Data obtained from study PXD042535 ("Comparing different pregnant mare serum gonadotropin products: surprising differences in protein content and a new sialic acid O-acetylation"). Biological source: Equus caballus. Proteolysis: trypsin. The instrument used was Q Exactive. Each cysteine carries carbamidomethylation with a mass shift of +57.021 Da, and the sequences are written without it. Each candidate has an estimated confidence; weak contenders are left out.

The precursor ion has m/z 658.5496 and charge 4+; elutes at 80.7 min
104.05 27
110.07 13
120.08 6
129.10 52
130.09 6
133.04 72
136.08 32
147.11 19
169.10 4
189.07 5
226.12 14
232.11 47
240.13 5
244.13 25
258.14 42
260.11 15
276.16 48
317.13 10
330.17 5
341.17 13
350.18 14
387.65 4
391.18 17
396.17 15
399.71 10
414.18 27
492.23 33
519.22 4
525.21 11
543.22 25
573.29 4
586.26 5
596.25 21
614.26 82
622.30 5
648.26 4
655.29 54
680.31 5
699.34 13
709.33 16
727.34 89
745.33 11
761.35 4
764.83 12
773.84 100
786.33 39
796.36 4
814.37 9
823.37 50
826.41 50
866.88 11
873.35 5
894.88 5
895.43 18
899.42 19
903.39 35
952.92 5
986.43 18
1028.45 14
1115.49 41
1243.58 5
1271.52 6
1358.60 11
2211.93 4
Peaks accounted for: 773.84 (y13^2); 727.34 (b6); 614.26 (b5); 133.04 (Imm-C(cam)); 655.29 (y5); 129.10 (y1-H2O); 826.41 (b7); 823.37 (y14^2); 276.16 (y2); 232.11 (VC-CO internal); 258.14 (y2-H2O); 1115.49 (y9); 786.33 (y6); 903.39 (y15^2); 492.23 (y4); 136.08 (Imm-Y); 414.18 (b3); 104.05 (Imm-M); 543.22 (b4); 244.13 (DK internal); 596.25 (b5-H2O); 899.42 (y7); 147.11 (y1); 986.43 (b8); 391.18 (y3); 709.33 (b6-H2O); 260.11 (VC internal); 396.17 (b3-H2O); 1028.45 (y8); 110.07 (Imm-H); 699.34 (a6); 764.83 (y13-H2O^2); 525.21 (b4-H2O); 866.88 (b15^2); 745.33 (y12^2); 1358.60 (y11); 317.13 (CVG internal); 814.37 (y14-H2O^2); 120.08 (Imm-F); 130.09 (y1-NH3); 894.88 (y15-NH3^2); 622.30 (y10^2); 330.17 (SEI internal); 1243.58 (y10); 189.07 (GM internal); 586.26 (a5); 952.92 (y16^2)
Best match: EFHEAIVCVGMDKSEIMYTDEK
Confidence: confident
Could also be: nothing close
Modified residues: only the fixed ones
Theoretical neutral mass: 2630.1703 Da
Precursor mass error: -0.4 ppm
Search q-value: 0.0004
Source protein: Lipocalin/cytosolic fatty-acid binding domain-containing protein (LOC100050100, A0A9L0RPN5)
Location: 158-179
Protein's organism: Equus caballus